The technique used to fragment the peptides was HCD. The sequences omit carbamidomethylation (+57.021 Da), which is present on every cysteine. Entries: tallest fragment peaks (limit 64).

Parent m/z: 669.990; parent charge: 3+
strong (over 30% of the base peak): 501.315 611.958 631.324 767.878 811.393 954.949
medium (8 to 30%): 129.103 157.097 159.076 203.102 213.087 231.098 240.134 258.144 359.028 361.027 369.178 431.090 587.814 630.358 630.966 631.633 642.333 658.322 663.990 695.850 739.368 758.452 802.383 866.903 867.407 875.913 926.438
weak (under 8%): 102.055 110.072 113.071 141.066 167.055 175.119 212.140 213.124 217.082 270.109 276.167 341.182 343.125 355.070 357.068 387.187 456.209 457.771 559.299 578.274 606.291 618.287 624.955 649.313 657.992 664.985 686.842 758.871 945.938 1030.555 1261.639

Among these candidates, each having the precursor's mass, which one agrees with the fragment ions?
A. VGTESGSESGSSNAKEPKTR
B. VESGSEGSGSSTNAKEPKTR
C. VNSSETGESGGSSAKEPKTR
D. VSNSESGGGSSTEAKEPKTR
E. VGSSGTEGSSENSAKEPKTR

A
b and y ions matched in the spectrum: 21 for A, 7 for B, 9 for C, 7 for D and 11 for E.

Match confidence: confident
Fragment assignments:
102.06: imm(E)
129.10: a2
141.07: int(GT-18)
157.10: b2
159.08: int(GT)
175.12: y1
203.10: int(TE-28)
213.09: int(TE-18)
217.08: int(ES)
231.10: int(TE)
240.13: b3-18
258.14: b3
276.17: y2
369.18: b4-18
387.19: b4
456.21: b5-18
501.32: y4
559.30: y10(2+)
587.81: y11(2+)
630.36: y5
631.32: y12(2+)
663.99: p-18(3+)
686.84: y13-18(2+)
695.85: y13(2+)
739.37: y14(2+)
758.45: y6
758.87: y15-18(2+)
767.88: y15(2+)
802.38: y16-18(2+)
811.39: y16(2+)
866.90: b18(2+)
867.41: y17-17(2+)
875.91: y17(2+)
926.44: y18(2+)
945.94: y19-18(2+)
954.95: y19(2+)
1030.56: y9
1261.64: y12